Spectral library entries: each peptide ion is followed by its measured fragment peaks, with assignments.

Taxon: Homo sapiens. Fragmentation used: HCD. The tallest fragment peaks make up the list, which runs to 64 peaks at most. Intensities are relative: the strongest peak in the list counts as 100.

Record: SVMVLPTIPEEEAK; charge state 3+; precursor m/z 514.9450
114.093 -> 3
129.103 -> 8 [y1-H2O]
130.087 -> 3 [y1-NH3]
147.114 -> 6 [y1]
158.101 -> 3
159.114 -> 51 [a2]
171.114 -> 3 [int PT-CO]
171.150 -> 2
181.098 -> 10 [int PT-H2O]
185.165 -> 2
187.109 -> 17 [b2]
198.125 -> 2
199.109 -> 16 [int PT]
203.122 -> 16 [int VM-CO]
211.145 -> 3 [int LP]
218.151 -> 11 [y2]
227.104 -> 13 [int PE]
231.118 -> 18 [int VM]
241.083 -> 3 [int EE-H2O]
259.093 -> 3 [int EE]
273.128 -> 5
282.183 -> 2
294.183 -> 9 [int LPT-H2O]
300.139 -> 2 [b3-H2O]
312.194 -> 4 [int LPT]
318.150 -> 23 [b3]
329.184 -> 6 [y3-H2O]
330.132 -> 4 [int EEA]
344.202 -> 5 [int MVL]
347.195 -> 5 [y3]
351.671 -> 38 [y6++]
356.147 -> 15 [int PEE]
370.127 -> 2 [int EEE-H2O]
388.139 -> 3 [int EEE]
389.223 -> 4 [a4]
399.210 -> 7 [b4-H2O]
413.222 -> 2
417.219 -> 28 [b4]
431.234 -> 3
457.195 -> 2
458.231 -> 4 [y4-H2O]
476.238 -> 12 [y4]
485.191 -> 18 [int PEEE]
502.308 -> 4 [a5]
507.267 -> 4 [y9++]
512.293 -> 6 [b5-H2O]
524.292 -> 3
528.232 -> 4
530.304 -> 13 [b5]
542.305 -> 2
556.228 -> 11 [int PEEEA]
574.238 -> 3
587.271 -> 3 [y5-H2O]
605.280 -> 15 [y5]
684.327 -> 2 [y6-H2O]
702.334 -> 100 [y6]
710.389 -> 3 [b7-H2O]
728.406 -> 2 [b7]
815.416 -> 4 [y7]
916.467 -> 3 [y8]
926.448 -> 6
995.510 -> 4 [y9-H2O]
996.500 -> 2 [y9-NH3]
1013.521 -> 8 [y9]
Confidence in the match: 0.99